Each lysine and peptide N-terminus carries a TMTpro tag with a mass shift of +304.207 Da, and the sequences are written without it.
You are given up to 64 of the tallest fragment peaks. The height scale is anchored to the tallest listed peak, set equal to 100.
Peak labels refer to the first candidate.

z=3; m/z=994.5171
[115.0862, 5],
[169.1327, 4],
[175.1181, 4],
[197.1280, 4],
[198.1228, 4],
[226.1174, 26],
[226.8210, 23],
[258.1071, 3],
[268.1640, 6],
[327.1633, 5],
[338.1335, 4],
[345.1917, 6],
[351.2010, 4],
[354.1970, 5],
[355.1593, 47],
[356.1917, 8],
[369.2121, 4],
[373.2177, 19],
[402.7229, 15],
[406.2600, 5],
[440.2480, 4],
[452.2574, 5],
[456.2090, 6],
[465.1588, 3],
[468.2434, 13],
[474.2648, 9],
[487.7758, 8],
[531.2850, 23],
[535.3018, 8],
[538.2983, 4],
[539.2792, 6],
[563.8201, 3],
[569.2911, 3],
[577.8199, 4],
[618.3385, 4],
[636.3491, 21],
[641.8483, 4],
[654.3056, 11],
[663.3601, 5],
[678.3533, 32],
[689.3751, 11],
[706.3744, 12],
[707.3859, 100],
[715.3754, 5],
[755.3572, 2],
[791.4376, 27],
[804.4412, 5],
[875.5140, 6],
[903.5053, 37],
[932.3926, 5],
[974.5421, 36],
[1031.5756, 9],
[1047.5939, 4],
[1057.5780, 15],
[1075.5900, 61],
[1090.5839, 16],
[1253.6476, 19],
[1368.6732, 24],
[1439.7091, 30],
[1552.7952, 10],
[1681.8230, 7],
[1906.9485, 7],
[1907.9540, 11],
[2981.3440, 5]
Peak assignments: 175.1181: y1 | 373.2177: y3 | 474.2648: y4 | 531.2850: y5 | 678.3533: y6 | 791.4376: y7 | 1090.5839: y10 | 1253.6476: y11 | 1368.6732: y12 | 1439.7091: y13 | 1552.7952: y14 | 1681.8230: y15 | 1906.9485: y17 | 406.2600: b1 | 535.3018: b2 | 636.3491: b3 | 707.3859: b4 | 804.4412: b5 | 903.5053: b6 | 974.5421: b7 | 1075.5900: b8 | 356.1917: y3-NH3 | 618.3385: b3-H2O | 689.3751: b4-H2O | 1057.5780: b8-H2O | 875.5140: a6 | 1047.5939: a8 | 169.1327: int(PV-CO) | 197.1280: int(PV) | 198.1228: int(PQ-CO) | 226.1174: int(PQ) | 258.1071: int(QE) | 268.1640: int(APV) | 327.1633: int(TPQ) | 355.1593: int(PQE) | 369.2121: int(TAPV) | 456.2090: int(TPQE) | 465.1588: int(ADYD) | 468.2434: int(PQEL) | 539.2792: int(PQELA) | 654.3056: int(PQELAD) | 1907.9540: y17 13C
Best hit: TQ(deam)TAPVATPQELADYDAIIFGTPTR 99%
Mods: deamidation on Q2 | Elemental formula: C127[13C]7H210N30[15N]2O44 | Calculated mass: 2980.5354 Da | Explained intensity: 83% | Measured neutral mass: 2980.529 Da | Order not fixed by the main ion series: P9-Q10, D16-I18, P23-T24

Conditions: For digestion, trypsin was used. Mass spectrometer used: Orbitrap Fusion Lumos.